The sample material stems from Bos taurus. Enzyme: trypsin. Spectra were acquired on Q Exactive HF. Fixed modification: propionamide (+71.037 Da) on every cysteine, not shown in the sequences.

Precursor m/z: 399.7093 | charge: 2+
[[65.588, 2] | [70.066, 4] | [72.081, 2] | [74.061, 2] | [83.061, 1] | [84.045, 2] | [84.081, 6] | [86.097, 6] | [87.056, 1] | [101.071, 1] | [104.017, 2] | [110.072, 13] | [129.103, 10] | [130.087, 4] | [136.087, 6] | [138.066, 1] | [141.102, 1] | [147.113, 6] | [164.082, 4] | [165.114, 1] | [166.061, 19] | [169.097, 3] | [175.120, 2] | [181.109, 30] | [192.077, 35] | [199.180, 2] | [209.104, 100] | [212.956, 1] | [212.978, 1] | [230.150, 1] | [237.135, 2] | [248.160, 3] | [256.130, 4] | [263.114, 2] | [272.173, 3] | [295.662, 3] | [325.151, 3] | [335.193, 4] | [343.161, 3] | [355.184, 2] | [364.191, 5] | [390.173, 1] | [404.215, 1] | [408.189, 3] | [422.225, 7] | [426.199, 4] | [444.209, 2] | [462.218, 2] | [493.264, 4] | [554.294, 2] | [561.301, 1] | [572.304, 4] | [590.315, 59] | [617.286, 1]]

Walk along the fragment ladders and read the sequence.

With m/z 399.7093 and charge 2+, the precursor has a neutral mass of 797.404 Da.

Stepping through the y ions from the C-terminus, beginning from water plus a proton (19.018):
y1 147.113: +128.095 = K
y2 248.160: +101.047 = T
y3 335.193: +87.033 = S
y4 422.225: +87.032 = S
y5 493.264: +71.039 = A
y6 590.315: +97.051 = P
Mass difference, last y ion to MH+: 208.10 = a gap that may be A + H (this step gives no order)

Together the steps give {208.10}PASSTK, with each open stretch written as its mass.

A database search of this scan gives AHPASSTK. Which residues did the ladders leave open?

- AH: calculated 208.096, observed 208.10
Peptide mass: 797.403 Da (calculated).

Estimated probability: 0.99
Fragment ions: 70.066 = immonium P, 74.061 = immonium T, 84.081 = immonium K-NH3, 110.072 = immonium H, 129.103 = y1-H2O, 130.087 = y1-NH3, 141.102 = int PA-CO, 147.113 = y1, 169.097 = int PA, 181.109 = a2, 209.104 = b2, 230.150 = y2-H2O, 248.160 = y2, 256.130 = int PAS, 295.662 = y6 2+, 335.193 = y3, 343.161 = int PASS, 355.184 = y7-H2O 2+, 364.191 = y7 2+, 404.215 = y4-H2O, 422.225 = y4, 444.209 = int PASST, 493.264 = y5, 572.304 = y6-H2O, 590.315 = y6